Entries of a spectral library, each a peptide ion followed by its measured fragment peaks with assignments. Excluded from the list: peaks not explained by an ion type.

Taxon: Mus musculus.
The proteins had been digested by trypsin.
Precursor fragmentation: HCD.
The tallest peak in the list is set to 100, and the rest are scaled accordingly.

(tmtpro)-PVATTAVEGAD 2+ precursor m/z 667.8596
143.1179 : 7 (internal-VA-CO)
171.1128 : 5 (internal-VA)
187.0713 : 8 (y2-H2O)
205.0819 : 14 (y2)
229.1183 : 13 (internal-VE)
258.1085 : 5 (internal-EGA)
262.1034 : 6 (y3)
286.1398 : 12 (internal-VEG)
373.1354 : 5 (y4-H2O)
391.1461 : 7 (y4)
473.3409 : 5 (a2)
501.3357 : 29 (b2)
572.3726 : 35 (b3)
655.4098 : 13 (b4-H2O)
673.4203 : 24 (b4)
756.4575 : 32 (b5-H2O)
774.4680 : 28 (b5)
817.5100 : 5 (a6)
827.4944 : 26 (b6-H2O)
845.5042 : 100 (b6)
916.5790 : 4 (a7)
944.5732 : 40 (b7)
1073.6162 : 19 (b8)
1130.6371 : 4 (b9)
Match confidence: high

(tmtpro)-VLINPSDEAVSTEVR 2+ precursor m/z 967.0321
175.1190 : 28 (y1)
274.1875 : 36 (y2)
300.1190 : 7 (internal-PSD)
305.2141 : 18 (cleaved tag)
376.2880 : 33 (a1)
404.2830 : 98 (b1)
429.1622 : 6 (internal-PSDE)
489.3727 : 6 (a2)
517.3676 : 74 (b2)
591.3092 : 11 (y5)
602.4565 : 8 (a3)
630.4515 : 59 (b3)
716.4996 : 7 (a4)
744.4945 : 68 (b4)
761.4153 : 27 (y7)
872.4489 : 7 (y8-H2O)
890.4575 : 80 (y8)
958.0268 : 16 (prec-H2O 2+)
1005.4854 : 8 (y9)
1043.6057 : 19 (b7)
1092.5167 : 9 (y10)
1172.6484 : 9 (b8)
1189.5688 : 100 (y11)
1243.6859 : 9 (b9)
1286.5878 : 13 (y12-NH3)
1303.6138 : 85 (y12)
1342.7562 : 11 (b10)
1416.6989 : 55 (y13)
1529.7831 : 98 (y14)
1659.8787 : 8 (b13)
Match confidence: high

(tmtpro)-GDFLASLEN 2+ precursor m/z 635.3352
120.0808 : 6 (immonium F)
141.0658 : 3 (internal-AS-H2O)
159.0764 : 2 (internal-AS)
173.1284 : 19 (internal-SL-CO)
201.1233 : 12 (internal-SL)
215.1390 : 6 (internal-LE-CO)
243.1340 : 14 (internal-LE)
244.0928 : 40 (y2-H2O)
262.1034 : 11 (y2)
330.1659 : 5 (internal-SLE)
362.2358 : 2 (b1)
375.1875 : 2 (y3)
477.2633 : 23 (b2)
596.3365 : 5 (a3)
624.3309 : 99 (b3)
709.4207 : 9 (a4)
737.4151 : 69 (b4)
780.4581 : 4 (a5)
808.4523 : 58 (b5)
867.4896 : 6 (a6)
877.4734 : 100 (b6-H2O)
895.4843 : 55 (b6)
980.5734 : 4 (a7)
990.5579 : 16 (b7-H2O)
1008.5677 : 7 (b7)
1137.6108 : 6 (b8)
Match confidence: high

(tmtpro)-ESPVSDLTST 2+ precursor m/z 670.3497
120.0655 : 3 (y1)
189.0868 : 14 (y2-H2O)
197.1283 : 3 (internal-PV)
207.0974 : 7 (y2)
215.1388 : 5 (internal-LT)
312.1554 : 4 (internal-DLT-H2O)
330.1656 : 3 (internal-DLT)
399.1869 : 8 (internal-PVSD)
417.1978 : 3 (internal-SDLT)
434.2570 : 9 (b1)
503.2788 : 9 (b2-H2O)
521.2893 : 27 (b2)
689.4148 : 7 (a4)
717.4102 : 37 (b4)
786.4319 : 3 (b5-H2O)
804.4421 : 14 (b5)
901.4575 : 3 (b6-H2O)
919.4688 : 100 (b6)
1032.5527 : 27 (b7)
1115.5889 : 4 (b8-H2O)
1133.5997 : 15 (b8)
Match confidence: high

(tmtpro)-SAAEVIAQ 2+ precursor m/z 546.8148
147.0762 : 41 (y1)
185.1284 : 1 (internal-IA)
200.1028 : 2 (y2-H2O)
201.0868 : 11 (y2-NH3)
218.1133 : 34 (y2)
331.1974 : 2 (y3)
392.2460 : 3 (b1)
463.2838 : 5 (b2)
534.3210 : 9 (b3)
635.3690 : 4 (a4)
663.3628 : 74 (b4)
734.4371 : 7 (a5)
744.4211 : 2 (b5-H2O)
762.4308 : 100 (b5)
847.5209 : 3 (a6)
875.5157 : 35 (b6)
946.5528 : 14 (b7)
Match confidence: high